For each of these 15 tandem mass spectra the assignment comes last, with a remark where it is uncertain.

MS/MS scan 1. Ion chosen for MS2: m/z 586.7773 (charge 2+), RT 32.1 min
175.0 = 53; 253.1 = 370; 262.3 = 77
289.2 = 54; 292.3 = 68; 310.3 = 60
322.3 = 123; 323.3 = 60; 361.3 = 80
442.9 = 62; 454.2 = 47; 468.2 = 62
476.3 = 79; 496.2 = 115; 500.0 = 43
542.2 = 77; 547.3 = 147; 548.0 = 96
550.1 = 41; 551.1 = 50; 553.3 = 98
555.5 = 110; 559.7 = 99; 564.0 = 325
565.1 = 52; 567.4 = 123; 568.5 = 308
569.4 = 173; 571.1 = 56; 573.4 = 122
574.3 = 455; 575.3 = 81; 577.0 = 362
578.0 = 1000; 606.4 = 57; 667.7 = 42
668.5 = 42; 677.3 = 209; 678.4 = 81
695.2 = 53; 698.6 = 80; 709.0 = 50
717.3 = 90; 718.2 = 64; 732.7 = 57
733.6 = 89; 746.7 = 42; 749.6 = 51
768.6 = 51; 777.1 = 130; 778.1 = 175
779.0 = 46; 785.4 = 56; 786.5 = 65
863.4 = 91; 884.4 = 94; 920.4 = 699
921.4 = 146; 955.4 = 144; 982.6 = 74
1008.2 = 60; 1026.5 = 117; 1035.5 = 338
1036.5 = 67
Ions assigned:
253.1,b_2
289.2,y_3
468.2,a_4
496.2,b_4
578.0,precursor-H2O^2
606.4,y_5
677.3,y_6
678.4,y_6 M+1
785.4,b_6
863.4,y_7
884.4,b_7
920.4,y_8
921.4,y_8 M+1
955.4,b_8
1026.5,b_9
1035.5,y_9
1036.5,y_9 M+1
Potential peptides:
1. HDGWAW(diox)VAAK (90%)

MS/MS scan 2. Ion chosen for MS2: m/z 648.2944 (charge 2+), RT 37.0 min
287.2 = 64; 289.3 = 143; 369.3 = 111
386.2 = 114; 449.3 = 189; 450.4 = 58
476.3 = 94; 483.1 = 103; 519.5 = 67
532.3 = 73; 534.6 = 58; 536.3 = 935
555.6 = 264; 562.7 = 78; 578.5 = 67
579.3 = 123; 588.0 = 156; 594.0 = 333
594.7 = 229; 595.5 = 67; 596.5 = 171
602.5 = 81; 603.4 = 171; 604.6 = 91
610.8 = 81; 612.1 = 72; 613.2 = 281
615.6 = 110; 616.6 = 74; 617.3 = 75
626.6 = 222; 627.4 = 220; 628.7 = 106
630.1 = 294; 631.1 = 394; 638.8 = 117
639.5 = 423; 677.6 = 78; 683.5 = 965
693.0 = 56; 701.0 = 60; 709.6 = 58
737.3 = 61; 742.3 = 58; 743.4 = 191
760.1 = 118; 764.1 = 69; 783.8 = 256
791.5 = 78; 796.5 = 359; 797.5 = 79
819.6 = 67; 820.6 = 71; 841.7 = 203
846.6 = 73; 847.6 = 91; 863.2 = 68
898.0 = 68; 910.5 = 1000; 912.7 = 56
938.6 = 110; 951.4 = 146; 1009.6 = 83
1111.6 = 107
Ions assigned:
287.2,b_3
289.3,y_3
369.3,b_4-NH3
386.2,b_4
449.3,y_4
450.4,y_4 M+1
483.1,b_5-NH3
536.3,y_5
596.5,b_6-NH3
639.5,precursor-H2O^2
683.5,y_6
743.4,b_7-NH3
796.5,y_7
797.5,y_7 M+1
819.6,a_8
847.6,b_8
910.5,y_8
1009.6,y_9
Potential peptides:
1. N(deam)GNVNLFSC(cam)GGR (75%)
2. NGN(deam)VNLFSC(cam)GGR (25%)

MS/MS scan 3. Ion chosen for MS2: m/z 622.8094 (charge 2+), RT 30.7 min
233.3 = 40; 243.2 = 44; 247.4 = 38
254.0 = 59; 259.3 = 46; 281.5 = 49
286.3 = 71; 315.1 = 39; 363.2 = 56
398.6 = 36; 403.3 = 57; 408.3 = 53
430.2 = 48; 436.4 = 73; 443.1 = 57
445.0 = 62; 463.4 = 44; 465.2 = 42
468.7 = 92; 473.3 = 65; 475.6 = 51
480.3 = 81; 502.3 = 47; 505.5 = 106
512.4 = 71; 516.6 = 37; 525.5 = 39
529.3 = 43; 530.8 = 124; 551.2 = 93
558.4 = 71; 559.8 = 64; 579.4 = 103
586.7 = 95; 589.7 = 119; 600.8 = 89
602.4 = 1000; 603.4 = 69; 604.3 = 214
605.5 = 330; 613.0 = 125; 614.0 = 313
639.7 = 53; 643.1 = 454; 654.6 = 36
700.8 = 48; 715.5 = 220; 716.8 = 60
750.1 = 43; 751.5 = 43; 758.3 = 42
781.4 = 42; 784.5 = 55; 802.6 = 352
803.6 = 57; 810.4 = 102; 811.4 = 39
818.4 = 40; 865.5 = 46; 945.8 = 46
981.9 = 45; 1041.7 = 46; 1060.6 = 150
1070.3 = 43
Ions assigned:
286.3,y_2-H2O
502.3,a_5
512.4,b_5-H2O
530.8,y_9^2
602.4,y_5
603.4,y_5 M+1
614.0,precursor-H2O^2
715.5,y_6
784.5,y_7-H2O
802.6,y_7
803.6,y_7 M+1
1060.6,y_9
Potential peptides:
1. ALDE(me)SLPNSER (85%)

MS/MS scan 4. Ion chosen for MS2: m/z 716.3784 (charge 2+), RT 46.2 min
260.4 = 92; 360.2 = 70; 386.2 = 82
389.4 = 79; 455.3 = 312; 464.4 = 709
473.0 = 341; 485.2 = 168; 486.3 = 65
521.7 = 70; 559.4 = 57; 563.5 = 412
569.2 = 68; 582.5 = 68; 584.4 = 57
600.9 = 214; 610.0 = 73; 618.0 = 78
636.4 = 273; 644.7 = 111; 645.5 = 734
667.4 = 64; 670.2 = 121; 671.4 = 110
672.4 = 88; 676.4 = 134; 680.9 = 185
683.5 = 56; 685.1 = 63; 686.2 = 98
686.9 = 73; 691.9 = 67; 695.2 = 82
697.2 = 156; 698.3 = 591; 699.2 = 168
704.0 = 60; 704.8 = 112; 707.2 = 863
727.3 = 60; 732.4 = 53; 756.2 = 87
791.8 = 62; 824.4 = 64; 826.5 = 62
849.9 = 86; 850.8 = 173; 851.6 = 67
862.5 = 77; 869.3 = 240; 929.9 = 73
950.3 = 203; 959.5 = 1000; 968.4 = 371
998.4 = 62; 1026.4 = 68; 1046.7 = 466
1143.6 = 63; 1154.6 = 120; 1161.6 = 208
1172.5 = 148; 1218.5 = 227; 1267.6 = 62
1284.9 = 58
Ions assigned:
260.4,y_2
386.2,b_5
455.3,b_6-H2O
464.4,y_4
473.0,b_6
563.5,y_5
600.9,y_12-H2O^2
610.0,y_12^2
636.4,y_13-H2O^2
645.5,y_13^2
667.4,b_8-H2O
676.4,y_6
680.9,y_14^2
685.1,b_8
707.2,precursor-H2O^2
756.2,b_9
862.5,y_8
869.3,b_10
950.3,b_11-H2O
959.5,y_9
968.4,b_11
1046.7,y_10
1143.6,y_11-H2O
1154.6,b_13-H2O
1161.6,y_11
1172.5,b_13
1218.5,y_12
1267.6,b_14-H2O
Potential peptides:
1. AAAGN(deam)SPDAIVGFIK (99%)

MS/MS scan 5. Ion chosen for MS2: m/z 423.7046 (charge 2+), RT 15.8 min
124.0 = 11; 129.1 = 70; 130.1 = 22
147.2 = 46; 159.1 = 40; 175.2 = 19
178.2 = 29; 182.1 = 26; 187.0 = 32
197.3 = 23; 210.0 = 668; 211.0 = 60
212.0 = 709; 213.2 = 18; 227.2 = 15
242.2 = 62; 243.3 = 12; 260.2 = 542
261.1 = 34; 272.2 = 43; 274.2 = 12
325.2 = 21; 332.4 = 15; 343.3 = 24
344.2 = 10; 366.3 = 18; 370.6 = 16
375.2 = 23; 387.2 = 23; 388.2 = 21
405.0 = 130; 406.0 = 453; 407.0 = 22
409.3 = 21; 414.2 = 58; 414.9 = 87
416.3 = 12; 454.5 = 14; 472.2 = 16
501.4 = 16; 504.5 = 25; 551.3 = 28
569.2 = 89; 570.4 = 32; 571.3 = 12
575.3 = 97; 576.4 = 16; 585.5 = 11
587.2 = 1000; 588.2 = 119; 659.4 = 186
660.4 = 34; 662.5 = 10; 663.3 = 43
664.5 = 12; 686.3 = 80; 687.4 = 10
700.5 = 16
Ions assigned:
129.1,y_1-H2O
147.2,y_1
242.2,y_2-H2O
260.2,y_2
272.2,b_2
325.2,b_3-H2O
343.3,b_3
375.2,y_3
414.9,precursor-H2O^2
569.2,b_5-H2O
575.3,y_5
576.4,y_5 M+1
587.2,b_5
588.2,b_5 M+1
Potential peptides:
1. C(pyrocam)KAEDIK (75%)

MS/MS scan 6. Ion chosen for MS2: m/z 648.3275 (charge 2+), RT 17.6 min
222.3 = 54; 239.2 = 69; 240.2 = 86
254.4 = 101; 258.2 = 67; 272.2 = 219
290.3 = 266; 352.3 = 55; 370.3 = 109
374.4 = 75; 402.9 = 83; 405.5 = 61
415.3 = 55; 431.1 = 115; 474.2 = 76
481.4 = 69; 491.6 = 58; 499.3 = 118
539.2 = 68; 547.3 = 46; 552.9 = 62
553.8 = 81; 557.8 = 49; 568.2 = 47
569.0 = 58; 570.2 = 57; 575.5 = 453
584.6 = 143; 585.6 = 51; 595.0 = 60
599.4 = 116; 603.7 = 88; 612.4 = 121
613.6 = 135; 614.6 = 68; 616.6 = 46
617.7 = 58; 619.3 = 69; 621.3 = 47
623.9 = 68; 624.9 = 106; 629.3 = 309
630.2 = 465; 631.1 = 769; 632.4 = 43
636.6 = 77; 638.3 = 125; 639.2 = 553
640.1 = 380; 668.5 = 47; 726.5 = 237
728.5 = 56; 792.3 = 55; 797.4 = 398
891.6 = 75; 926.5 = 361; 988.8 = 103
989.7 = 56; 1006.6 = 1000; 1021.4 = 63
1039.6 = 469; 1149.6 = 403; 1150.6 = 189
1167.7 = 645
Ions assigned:
239.2,b_2-H2O
240.2,b_2-NH3
272.2,y_2-H2O
290.3,y_2
352.3,b_3-H2O
370.3,b_3
481.4,b_4-H2O
499.3,b_4
575.5,b_10^2 or y_10-H2O^2
584.6,y_10^2
599.4,a_6
639.2,precursor-H2O^2
726.5,y_6
728.5,b_7
797.4,y_7
891.6,b_8
926.5,y_8
1006.6,b_9
1039.6,y_9
1149.6,b_10
1150.6,b_10 M+1
1167.7,y_10
Potential peptides:
1. KQIEAGTYDE(me)K (90%)

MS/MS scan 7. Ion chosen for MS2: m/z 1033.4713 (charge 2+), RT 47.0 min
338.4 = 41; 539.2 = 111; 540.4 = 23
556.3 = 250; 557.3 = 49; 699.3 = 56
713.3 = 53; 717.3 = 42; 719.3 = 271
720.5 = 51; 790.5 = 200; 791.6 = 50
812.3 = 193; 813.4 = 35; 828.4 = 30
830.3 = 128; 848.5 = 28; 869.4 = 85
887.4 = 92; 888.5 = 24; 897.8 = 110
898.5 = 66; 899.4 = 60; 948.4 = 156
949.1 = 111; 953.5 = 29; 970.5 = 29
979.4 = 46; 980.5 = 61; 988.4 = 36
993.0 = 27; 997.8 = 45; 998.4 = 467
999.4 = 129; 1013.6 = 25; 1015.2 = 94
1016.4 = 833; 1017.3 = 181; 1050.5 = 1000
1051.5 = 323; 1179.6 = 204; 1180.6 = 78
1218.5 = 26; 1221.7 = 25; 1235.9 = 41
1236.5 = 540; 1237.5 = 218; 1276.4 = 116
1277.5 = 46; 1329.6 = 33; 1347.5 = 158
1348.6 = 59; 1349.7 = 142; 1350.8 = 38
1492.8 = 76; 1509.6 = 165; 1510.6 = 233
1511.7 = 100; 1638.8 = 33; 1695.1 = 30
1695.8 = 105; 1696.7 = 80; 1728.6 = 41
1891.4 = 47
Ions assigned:
338.4,y_2
539.2,b_6-H2O or y_3-NH3
556.3,y_3
699.3,b_7-H2O
717.3,b_7
719.3,y_4
720.5,y_4 M+1
790.5,y_5
791.6,y_5 M+1
812.3,b_8-H2O
813.4,b_8-H2O M+1
830.3,b_8
848.5,y_13^2
869.4,b_9-H2O
887.4,b_9
888.5,b_9 M+1
897.8,y_14^2
948.4,y_15^2
953.5,y_6
988.4,a_10
998.4,y_16^2 or b_10-H2O
1016.4,b_10
1017.3,b_10 M+1
1050.5,y_7
1051.5,y_7 M+1
1179.6,y_8
1180.6,y_8 M+1
1218.5,y_9-H2O
1236.5,y_9
1237.5,y_9 M+1
1276.4,b_12
1277.5,b_12 M+1
1329.6,b_13-H2O
1347.5,b_13
1348.6,b_13 M+1
1349.7,y_10
1350.8,y_10 M+1
1509.6,y_11
1510.6,b_14
1511.7,b_14 M+1
1638.8,y_12
1695.8,y_13
1696.7,y_13 M+1
1728.6,b_15
Potential peptides:
1. AVTVGEC(cam)LGEPYAYW(diox)YR (90%)

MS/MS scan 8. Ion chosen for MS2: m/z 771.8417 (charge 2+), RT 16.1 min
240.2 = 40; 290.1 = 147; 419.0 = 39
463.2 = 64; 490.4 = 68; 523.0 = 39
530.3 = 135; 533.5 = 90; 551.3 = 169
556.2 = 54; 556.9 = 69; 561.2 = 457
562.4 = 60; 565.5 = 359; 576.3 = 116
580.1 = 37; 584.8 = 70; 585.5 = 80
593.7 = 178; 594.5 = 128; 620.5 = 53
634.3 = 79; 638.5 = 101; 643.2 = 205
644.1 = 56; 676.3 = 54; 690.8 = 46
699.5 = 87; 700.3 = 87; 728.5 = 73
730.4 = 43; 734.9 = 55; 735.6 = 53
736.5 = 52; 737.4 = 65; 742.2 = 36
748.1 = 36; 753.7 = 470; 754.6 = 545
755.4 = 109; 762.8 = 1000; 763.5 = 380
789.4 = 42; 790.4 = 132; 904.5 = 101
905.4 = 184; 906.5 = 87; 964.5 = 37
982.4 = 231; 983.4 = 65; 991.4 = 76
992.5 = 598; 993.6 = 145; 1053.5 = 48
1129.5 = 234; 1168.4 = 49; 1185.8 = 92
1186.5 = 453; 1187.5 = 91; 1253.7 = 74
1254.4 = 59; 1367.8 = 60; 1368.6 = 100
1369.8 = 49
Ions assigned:
240.2,b_3-H2O
290.1,y_2
490.4,y_4
551.3,b_6
561.2,y_5
562.4,y_5 M+1
565.5,y_10^2
593.7,y_11^2
620.5,b_7-H2O
634.3,y_12-H2O^2
638.5,b_7
643.2,y_12^2
676.3,y_6
690.8,y_13-H2O^2
762.8,precursor-H2O^2
790.4,y_7
905.4,y_8
906.5,y_8 M+1
964.5,b_10-H2O
982.4,b_10
983.4,b_10 M+1
992.5,y_9
993.6,y_9 M+1
1053.5,b_11
1129.5,y_10
1186.5,y_11
1187.5,y_11 M+1
1253.7,b_13
1368.6,b_14
1369.8,b_14 M+1
Potential peptides:
1. GSLVGHSDNN(deam)AAEDR (99%)

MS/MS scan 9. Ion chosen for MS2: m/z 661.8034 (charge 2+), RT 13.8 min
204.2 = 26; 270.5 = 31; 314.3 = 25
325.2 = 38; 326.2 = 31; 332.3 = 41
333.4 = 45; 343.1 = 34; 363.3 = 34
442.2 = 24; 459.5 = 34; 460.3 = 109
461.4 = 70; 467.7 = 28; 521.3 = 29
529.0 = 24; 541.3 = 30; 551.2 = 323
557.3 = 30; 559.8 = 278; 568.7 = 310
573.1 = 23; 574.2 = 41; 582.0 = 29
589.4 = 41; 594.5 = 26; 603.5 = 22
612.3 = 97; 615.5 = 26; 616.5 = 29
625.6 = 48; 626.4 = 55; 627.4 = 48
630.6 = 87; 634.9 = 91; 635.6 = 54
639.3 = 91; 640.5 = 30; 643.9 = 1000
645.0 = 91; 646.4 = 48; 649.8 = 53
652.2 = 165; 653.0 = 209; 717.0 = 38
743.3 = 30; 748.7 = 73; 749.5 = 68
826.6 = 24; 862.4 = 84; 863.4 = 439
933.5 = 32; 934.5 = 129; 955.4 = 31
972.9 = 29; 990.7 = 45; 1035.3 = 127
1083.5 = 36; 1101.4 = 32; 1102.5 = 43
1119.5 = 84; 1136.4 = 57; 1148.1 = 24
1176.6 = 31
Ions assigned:
204.2,y_2
442.2,b_5-H2O
460.3,b_5
467.7,y_9^2
557.3,b_6-NH3
559.8,y_11-H2O^2
568.7,y_11^2
574.2,b_6
589.4,y_6
612.3,y_12^2
653.0,precursor-H2O^2
862.4,b_8
863.4,y_8
934.5,y_9
1101.4,b_11-H2O
1102.5,b_11-NH3
1119.5,b_11
1176.6,b_12
Potential peptides:
1. VSTTANC(cam)QGAQ(deam)GK (95%)

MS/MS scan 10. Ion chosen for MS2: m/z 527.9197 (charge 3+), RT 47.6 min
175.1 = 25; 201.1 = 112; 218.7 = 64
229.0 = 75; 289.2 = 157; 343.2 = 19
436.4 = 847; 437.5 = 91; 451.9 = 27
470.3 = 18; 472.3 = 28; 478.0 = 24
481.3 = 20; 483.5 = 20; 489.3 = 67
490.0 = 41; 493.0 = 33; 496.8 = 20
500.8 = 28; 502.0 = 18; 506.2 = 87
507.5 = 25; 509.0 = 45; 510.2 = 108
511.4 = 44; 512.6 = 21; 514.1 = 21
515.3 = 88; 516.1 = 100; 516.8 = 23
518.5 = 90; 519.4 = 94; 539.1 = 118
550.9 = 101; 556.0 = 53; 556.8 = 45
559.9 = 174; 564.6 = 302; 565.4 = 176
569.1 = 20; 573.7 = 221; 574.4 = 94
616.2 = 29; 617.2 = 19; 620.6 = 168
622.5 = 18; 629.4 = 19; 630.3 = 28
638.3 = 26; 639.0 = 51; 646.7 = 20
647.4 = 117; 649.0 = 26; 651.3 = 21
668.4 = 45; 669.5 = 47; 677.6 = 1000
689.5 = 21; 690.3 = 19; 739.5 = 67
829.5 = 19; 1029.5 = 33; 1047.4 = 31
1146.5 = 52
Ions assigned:
175.1,y_1
201.1,a_2
218.7,y_4^2
229.0,b_2
289.2,y_3
343.2,b_3
436.4,y_4
437.5,y_4 M+1
506.2,b_4
515.3,b_8-H2O^2
539.1,y_9^2
564.6,b_9-H2O^2
573.7,b_9^2
620.6,y_10^2
638.3,b_10-H2O^2
647.4,b_10^2
677.6,y_11^2
1029.5,b_8-H2O
1047.4,b_8
1146.5,b_9
Potential peptides:
1. DLNYVHW(diox)SVFGGR (85%)

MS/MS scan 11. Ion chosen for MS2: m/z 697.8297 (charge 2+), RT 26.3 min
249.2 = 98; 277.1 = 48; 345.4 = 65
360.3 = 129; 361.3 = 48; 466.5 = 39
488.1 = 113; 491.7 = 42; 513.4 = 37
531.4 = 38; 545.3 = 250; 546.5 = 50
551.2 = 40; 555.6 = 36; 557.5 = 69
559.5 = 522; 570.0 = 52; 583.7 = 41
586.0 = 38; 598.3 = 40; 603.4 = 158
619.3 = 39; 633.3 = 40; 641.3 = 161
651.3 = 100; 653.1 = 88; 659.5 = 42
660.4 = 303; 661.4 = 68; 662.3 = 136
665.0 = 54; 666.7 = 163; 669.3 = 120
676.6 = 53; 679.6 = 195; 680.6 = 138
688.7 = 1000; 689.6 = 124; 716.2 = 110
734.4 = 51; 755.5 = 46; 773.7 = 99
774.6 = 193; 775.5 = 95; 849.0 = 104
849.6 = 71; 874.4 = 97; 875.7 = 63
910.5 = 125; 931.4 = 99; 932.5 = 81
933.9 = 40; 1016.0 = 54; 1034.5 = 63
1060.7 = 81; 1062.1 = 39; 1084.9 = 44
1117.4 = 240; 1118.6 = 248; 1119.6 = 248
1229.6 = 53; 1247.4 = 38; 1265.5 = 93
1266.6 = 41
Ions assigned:
249.2,a_2
277.1,b_2
531.4,y_10^2
559.5,y_11^2
603.4,b_6-H2O
641.3,y_12^2
688.7,precursor-H2O^2
734.4,b_7
774.6,y_7
775.5,y_7 M+1
849.6,b_8
1034.5,b_10
1118.6,y_11
Potential peptides:
1. IYGEGTIDGQGQ(deam)R (80%)
2. IYGEGTIDGQ(deam)GQR (10%)

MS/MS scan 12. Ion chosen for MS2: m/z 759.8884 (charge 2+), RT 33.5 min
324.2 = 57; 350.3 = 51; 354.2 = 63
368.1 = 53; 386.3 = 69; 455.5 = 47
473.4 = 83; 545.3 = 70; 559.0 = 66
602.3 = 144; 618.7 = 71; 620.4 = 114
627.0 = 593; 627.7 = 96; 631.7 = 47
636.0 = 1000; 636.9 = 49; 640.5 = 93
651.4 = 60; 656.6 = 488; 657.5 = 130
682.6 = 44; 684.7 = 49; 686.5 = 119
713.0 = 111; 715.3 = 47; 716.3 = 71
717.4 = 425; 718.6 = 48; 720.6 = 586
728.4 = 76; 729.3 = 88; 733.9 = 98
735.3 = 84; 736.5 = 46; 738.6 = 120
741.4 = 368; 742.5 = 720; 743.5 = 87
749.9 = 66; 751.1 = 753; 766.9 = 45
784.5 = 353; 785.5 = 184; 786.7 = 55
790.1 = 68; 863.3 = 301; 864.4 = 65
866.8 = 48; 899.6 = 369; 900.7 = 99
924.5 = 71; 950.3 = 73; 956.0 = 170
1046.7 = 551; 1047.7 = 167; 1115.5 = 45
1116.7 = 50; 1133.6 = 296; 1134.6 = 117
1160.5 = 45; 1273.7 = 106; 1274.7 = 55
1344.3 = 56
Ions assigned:
386.3,b_3
473.4,b_4
602.3,b_5-H2O
620.4,b_5
627.0,y_11-H2O^2
636.0,y_11^2
656.6,y_6
657.5,y_6 M+1
686.5,y_12^2
717.4,b_6-H2O
718.6,b_6-H2O M+1
735.3,b_6
751.1,precursor-H2O^2
784.5,y_7
785.5,y_7 M+1
863.3,b_7
864.4,b_7 M+1
899.6,y_8
900.7,y_8 M+1
1046.7,y_9
1047.7,y_9 M+1
1116.7,y_10-NH3
1133.6,y_10
1134.6,y_10 M+1
1160.5,b_10
1273.7,b_11
1274.7,b_11 M+1
Potential peptides:
1. FTHSFN(deam)QPSIIAR (75%)
2. FTHSFNQ(deam)PSIIAR (20%)

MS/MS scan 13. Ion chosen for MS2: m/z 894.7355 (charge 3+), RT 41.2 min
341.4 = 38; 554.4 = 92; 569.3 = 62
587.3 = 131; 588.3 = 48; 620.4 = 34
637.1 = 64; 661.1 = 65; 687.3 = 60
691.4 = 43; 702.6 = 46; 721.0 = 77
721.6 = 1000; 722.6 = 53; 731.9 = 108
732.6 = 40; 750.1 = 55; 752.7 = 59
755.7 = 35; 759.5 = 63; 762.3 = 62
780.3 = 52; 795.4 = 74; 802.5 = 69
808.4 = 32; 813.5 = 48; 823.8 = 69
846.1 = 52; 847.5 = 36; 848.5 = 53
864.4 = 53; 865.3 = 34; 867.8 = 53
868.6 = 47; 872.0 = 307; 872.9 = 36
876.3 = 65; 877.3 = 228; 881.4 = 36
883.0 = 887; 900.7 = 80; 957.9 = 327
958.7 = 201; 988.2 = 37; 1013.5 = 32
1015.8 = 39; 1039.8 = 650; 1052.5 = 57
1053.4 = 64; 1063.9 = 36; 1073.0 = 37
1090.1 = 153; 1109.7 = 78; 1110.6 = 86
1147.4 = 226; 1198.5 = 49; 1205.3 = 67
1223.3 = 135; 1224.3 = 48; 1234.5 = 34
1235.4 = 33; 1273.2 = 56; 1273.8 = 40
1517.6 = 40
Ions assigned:
587.3,b_5-H2O
620.4,y_5
691.4,y_6
721.6,y_13^2
762.3,y_7
872.0,y_16^2
900.7,y_17^2
957.9,y_18^2
1039.8,y_19^2
1090.1,y_20^2
1147.4,y_21^2
1223.3,b_11-H2O
1224.3,b_11-H2O M+1
Potential peptides:
1. EPYNTYDGPGFPAC(cam)HDVAAVYNPK (99%)

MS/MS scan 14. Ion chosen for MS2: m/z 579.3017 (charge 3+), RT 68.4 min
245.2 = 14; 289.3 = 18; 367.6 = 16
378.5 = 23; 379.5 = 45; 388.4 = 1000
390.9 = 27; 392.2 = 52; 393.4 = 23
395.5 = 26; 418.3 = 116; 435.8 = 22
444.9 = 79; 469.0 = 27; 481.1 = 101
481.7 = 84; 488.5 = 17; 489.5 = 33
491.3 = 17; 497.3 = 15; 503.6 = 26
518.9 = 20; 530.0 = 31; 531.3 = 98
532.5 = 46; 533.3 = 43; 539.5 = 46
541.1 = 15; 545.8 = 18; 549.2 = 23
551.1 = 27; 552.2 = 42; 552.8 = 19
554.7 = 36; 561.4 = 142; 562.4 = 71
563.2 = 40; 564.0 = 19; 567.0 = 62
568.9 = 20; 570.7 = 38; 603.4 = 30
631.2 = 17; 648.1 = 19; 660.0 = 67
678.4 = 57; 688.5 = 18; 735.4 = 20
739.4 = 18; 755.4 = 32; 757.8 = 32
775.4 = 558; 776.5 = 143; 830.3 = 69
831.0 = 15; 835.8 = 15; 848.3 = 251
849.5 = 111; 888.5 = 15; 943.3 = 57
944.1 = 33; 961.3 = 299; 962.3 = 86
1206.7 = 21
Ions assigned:
388.4,y_6^2
418.3,y_3
435.8,y_7-H2O^2
444.9,y_7^2
481.1,b_8^2
530.0,b_9^2
531.3,y_4
532.5,y_4 M+1
603.4,b_10^2
660.0,b_11^2
678.4,y_5
735.4,b_6
775.4,y_6
776.5,y_6 M+1
848.3,b_7
849.5,b_7 M+1
888.5,y_7
961.3,b_8
962.3,b_8 M+1
Potential peptides:
1. FDLE(me)ESLLPFLENR (50%)
2. FDLEE(me)SLLPFLENR (30%)
3. FD(me)LEESLLPFLENR (10%)

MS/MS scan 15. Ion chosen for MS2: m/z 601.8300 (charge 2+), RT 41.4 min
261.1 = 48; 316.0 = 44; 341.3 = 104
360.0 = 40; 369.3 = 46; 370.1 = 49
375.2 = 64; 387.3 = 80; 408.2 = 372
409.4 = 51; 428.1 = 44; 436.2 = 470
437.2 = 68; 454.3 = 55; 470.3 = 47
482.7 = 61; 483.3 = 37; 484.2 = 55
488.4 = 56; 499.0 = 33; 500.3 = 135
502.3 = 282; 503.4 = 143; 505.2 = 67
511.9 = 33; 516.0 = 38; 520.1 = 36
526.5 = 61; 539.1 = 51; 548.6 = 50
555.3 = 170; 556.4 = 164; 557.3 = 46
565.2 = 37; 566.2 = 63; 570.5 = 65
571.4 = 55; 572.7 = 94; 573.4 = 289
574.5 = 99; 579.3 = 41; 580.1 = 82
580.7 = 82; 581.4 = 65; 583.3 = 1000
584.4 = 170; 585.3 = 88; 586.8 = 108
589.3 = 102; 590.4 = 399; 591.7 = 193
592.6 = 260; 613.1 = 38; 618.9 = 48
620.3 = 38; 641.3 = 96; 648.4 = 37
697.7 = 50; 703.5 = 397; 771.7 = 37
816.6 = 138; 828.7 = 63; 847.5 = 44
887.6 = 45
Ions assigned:
369.3,b_3-H2O
375.2,y_3
387.3,b_3
500.3,b_4
503.4,y_4
573.4,y_5-NH3
574.5,y_5-NH3 M+1
590.4,y_5
703.5,y_6
816.6,y_7
828.7,b_7
887.6,y_8
Potential peptides:
1. W(diox)PALISQSLR (90%)

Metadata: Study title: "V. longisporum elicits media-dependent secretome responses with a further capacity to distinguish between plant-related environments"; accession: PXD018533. The sample comes from Verticillium longisporum. Recorded for this sample: strain: Vl43; material: culture supernatant (exoproteome); medium: simulated xylem medium; time: 4 days in test medium after 4 days pre-culture. The proteins were cleaved with trypsin. Precursors were fragmented using CID; instrument: LTQ Orbitrap Velos. Expect fragment mass errors of up to 0.5 m/z.